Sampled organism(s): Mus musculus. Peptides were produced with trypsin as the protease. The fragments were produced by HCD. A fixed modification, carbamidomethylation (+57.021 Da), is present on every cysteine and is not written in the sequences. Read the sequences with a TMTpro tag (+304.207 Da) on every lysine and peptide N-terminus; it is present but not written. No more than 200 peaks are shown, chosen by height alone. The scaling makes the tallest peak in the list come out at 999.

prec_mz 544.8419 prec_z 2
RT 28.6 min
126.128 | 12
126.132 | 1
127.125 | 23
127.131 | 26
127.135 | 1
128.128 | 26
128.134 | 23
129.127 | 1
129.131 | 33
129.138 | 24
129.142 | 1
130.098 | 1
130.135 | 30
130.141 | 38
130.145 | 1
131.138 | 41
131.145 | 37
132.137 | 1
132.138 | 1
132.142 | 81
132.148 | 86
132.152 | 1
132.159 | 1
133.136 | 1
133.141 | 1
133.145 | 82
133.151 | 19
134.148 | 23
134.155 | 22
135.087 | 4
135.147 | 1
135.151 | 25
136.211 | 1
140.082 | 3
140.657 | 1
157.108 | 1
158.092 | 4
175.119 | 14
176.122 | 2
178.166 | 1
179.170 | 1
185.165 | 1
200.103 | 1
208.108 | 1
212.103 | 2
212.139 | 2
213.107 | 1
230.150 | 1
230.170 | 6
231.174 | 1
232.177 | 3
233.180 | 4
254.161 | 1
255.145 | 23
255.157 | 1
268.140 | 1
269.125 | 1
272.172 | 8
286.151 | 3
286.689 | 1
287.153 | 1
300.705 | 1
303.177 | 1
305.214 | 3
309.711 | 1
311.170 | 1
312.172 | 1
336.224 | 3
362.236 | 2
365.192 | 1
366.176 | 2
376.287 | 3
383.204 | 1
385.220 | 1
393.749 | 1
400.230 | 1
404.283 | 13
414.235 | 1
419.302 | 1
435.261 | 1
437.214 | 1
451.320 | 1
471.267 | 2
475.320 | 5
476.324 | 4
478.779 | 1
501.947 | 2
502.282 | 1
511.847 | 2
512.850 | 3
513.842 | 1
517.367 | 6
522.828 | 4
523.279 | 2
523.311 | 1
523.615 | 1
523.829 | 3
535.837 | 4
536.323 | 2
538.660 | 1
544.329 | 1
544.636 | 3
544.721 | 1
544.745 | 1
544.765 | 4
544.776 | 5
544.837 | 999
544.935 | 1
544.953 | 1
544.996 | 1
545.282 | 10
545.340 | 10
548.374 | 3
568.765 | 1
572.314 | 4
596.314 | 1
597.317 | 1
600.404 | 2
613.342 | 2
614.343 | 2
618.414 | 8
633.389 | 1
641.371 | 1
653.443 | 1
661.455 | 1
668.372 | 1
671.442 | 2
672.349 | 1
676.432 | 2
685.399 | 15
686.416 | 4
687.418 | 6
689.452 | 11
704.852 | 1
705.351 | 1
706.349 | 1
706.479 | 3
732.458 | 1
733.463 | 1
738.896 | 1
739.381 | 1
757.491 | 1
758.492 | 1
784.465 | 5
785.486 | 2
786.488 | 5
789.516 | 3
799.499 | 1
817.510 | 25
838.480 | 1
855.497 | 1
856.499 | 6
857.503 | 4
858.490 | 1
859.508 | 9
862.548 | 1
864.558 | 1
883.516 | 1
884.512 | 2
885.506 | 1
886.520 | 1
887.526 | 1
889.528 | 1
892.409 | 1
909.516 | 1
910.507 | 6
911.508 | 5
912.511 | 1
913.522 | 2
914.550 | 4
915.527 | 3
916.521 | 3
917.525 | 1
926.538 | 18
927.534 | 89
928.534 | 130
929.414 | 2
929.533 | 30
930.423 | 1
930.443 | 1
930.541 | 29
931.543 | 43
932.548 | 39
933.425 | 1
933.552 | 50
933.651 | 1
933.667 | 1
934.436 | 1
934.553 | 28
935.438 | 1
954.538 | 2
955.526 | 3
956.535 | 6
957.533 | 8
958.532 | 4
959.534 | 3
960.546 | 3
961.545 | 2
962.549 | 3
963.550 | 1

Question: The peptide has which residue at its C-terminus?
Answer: Arginine (R)

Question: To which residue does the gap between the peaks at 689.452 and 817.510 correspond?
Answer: Gap 128.058: glutamine (Q), residue mass 128.059.

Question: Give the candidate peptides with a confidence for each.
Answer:
* VLTAQPR: 0.99

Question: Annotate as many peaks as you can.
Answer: 175.119 is y1, 272.172 is y2, 400.230 is y3, 471.267 is y4, 572.314 is y5, 685.399 is y6, 404.283 is b1, 517.367 is b2, 618.414 is b3, 689.452 is b4, 817.510 is b5, 157.108 is y1-H2O, 158.092 is y1-NH3, 254.161 is y2-H2O, 255.145 is y2-NH3, 383.204 is y3-NH3, 668.372 is y6-NH3, 600.404 is b3-H2O, 671.442 is b4-H2O, 799.499 is b5-H2O, 376.287 is a1, 661.455 is a4, 789.516 is a5, 535.837 is parent-H2O 2+, 536.323 is parent-NH3 2+, 544.837 is parent 2+, 414.235 is int(LTAQ), 305.214 is intact tag, 126.128 is reporter ion, 126.132 is reporter ion, 127.125 is reporter ion, 127.131 is reporter ion, 127.135 is reporter ion, 128.128 is reporter ion, 128.134 is reporter ion, 129.127 is reporter ion, 129.131 is reporter ion, 129.138 is reporter ion, 129.142 is reporter ion, 130.135 is reporter ion, 130.141 is reporter ion, 130.145 is reporter ion, 131.138 is reporter ion, 131.145 is reporter ion, 132.137 is reporter ion, 132.138 is reporter ion, 132.142 is reporter ion, 132.148 is reporter ion, 132.152 is reporter ion, 133.141 is reporter ion, 133.145 is reporter ion, 133.151 is reporter ion, 134.148 is reporter ion, 134.155 is reporter ion, 135.147 is reporter ion, 135.151 is reporter ion, 176.122 is y1 isotope

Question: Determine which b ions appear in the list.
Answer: b1, b2, b3, b4 and b5.

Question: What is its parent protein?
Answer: Elongation factor 2 (Eef2, P58252), residues 733 to 739.

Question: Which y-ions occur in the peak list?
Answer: y1, y2, y3, y4, y5 and y6.